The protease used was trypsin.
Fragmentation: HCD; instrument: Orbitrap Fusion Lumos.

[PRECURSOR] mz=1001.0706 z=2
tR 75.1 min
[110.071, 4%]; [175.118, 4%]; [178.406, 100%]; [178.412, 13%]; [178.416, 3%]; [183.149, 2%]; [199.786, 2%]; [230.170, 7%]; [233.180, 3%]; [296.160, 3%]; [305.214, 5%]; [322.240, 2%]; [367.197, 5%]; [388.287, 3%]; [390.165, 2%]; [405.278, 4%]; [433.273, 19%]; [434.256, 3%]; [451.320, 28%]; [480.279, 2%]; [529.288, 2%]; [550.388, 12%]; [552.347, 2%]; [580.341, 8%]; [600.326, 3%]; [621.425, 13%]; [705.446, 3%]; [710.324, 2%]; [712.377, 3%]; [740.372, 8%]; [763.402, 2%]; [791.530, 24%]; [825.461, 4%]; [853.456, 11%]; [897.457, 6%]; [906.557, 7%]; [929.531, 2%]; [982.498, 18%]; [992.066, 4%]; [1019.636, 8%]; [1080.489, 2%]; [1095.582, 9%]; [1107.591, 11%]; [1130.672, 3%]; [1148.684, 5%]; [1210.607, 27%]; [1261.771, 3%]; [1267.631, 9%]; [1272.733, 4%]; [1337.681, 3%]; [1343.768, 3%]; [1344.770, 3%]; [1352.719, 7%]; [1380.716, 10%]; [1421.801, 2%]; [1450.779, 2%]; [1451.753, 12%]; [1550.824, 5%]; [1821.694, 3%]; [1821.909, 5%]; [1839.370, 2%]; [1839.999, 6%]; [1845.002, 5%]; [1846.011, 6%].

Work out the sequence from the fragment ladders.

The 2+ precursor at m/z 1001.0706 corresponds to a neutral mass of 2000.127 Da.

y series, C-terminal end first, starting from the mass of water plus a proton (19.018):
y1 451.320: +432.302 = K(+304.21)
y2 550.388: +99.068 = V
y3 621.425: +71.037 = A
y5 791.530: +170.105 = a gap (could be A + V, or G + L/I, in either order)
y6 906.557: +115.027 = maybe D
y7 1019.636: +113.079 = L/I
y8 1148.684: +129.048 = E
y9 1261.771: +113.087 = L/I
y10 1421.801: +160.030 = C(+57.02)
Going from the last y ion to the whole peptide (MH+): 579.33 = a gap (could be F + Q, after taking off the terminal +304.21, in either order)

b series, read from the N-terminus, starting from a proton (1.007):
b1 433.273: +432.266 = Q with the terminal +304.21
b2 580.341: +147.068 = F
b3 740.372: +160.031 = C(+57.02)
b4 853.456: +113.084 = L/I
b5 982.498: +129.042 = E
b6 1095.582: +113.084 = L/I
b7 1210.607: +115.025 = maybe D
b8 1267.631: +57.024 = G
b9 1380.716: +113.085 = L/I
b10 1451.753: +71.037 = A
b11 1550.824: +99.071 = V
Taking water and the last b ion from MH+ leaves 432.30 = K(+304.21)

That gives (+304.21)-QFC(+57.02)LEL[gap 115.025]GLAVK(+304.21); these steps do not settle the rest. L stands for leucine or isoleucine, which have the same mass.

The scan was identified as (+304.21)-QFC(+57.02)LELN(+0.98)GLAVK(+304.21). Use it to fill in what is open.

The gap of 115.025 is N(+0.98), calculated 115.027.
Calculated mass 2000.126 Da; observed 2000.127 Da.

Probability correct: 99%
Identified fragments: 451.320 is y1, 1210.607 is b7, 791.530 is y5, 433.273 is b1, 982.498 is b5, 621.425 is y3, 1451.753 is b10, 550.388 is y2, 853.456 is b4, 1380.716 is b9, 1267.631 is b8, 1095.582 is b6, 580.341 is b2, 1019.636 is y7, 740.372 is b3, 906.557 is y6, 1352.719 is a9, 1550.824 is b11, 1148.684 is y8, 305.214 is cleaved tag, 992.066 is prec-H2O^2, 825.461 is a4, 405.278 is a1, 1261.771 is y9, 1130.672 is y8-H2O, 712.377 is a3, 1421.801 is y10, 552.347 is a2